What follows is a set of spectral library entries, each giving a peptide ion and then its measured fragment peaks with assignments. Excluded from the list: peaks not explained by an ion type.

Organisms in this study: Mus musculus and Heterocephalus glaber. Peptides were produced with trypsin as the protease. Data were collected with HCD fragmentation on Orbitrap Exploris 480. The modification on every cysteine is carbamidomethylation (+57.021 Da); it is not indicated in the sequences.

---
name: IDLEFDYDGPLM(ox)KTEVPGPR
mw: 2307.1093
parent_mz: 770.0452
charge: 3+
peaks:
  - [136.076, 188, "imm. Y"]
  - [201.124, 480, "a_2"]
  - [215.139, 194, "int. LE-CO"]
  - [229.119, 853, "b_2"]
  - [243.134, 396, "int. LE"]
  - [342.204, 308, "b_3"]
  - [358.160, 269, "int. DLE"]
  - [409.221, 151, "y_4-NH3"]
  - [426.247, 1000, "y_4"]
  - [525.314, 312, "y_5"]
  - [617.351, 391, "y_12-CH4SO++"]
  - [620.840, 179, "y_11++"]
  - [649.352, 691, "y_12++"]
  - [654.357, 189, "y_6"]
  - [674.868, 150, "y_13-CH4SO++"]
  - [706.859, 201, "y_13++"]
  - [755.408, 557, "y_7"]
  - [788.395, 355, "y_14++"]
  - [813.913, 290, "y_15-CH4SO++"]
  - [845.905, 352, "y_15++"]
  - [883.504, 527, "y_8"]
  - [887.448, 576, "y_16-CH4SO++"]
  - [919.446, 539, "y_16++"]
  - [951.966, 192, "y_17-CH4SO++"]
  - [952.473, 252, "y_17-CH4SO++ 13C"]
  - [966.541, 199, "y_9-CH4SO"]
  - [983.970, 185, "y_17++"]
  - [984.472, 257, "y_17++ 13C"]
  - [1030.536, 150, "y_9"]
  - [1098.022, 196, "y_19++"]
  - [1233.698, 196, "y_12-CH4SO"]
  - [1297.690, 217, "y_12"]
Chance of being right: 99%

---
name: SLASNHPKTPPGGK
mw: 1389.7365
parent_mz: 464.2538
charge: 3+
peaks:
  - [110.071, 124, "imm. H"]
  - [173.129, 1000, "a_2"]
  - [201.124, 221, "b_2"]
  - [358.211, 127, "y_4"]
  - [410.177, 131, "int. ASNH"]
  - [455.261, 482, "y_5"]
  - [459.762, 136, "y_9++"]
  - [556.315, 148, "y_6"]
  - [560.301, 141, "y_11++"]
  - [587.309, 169, "y_12-NH3++"]
  - [595.818, 830, "y_12++"]
  - [684.403, 73, "y_7"]
  - [763.445, 78, "y_8-H2O"]
  - [781.455, 473, "y_8"]
Chance of being right: 99%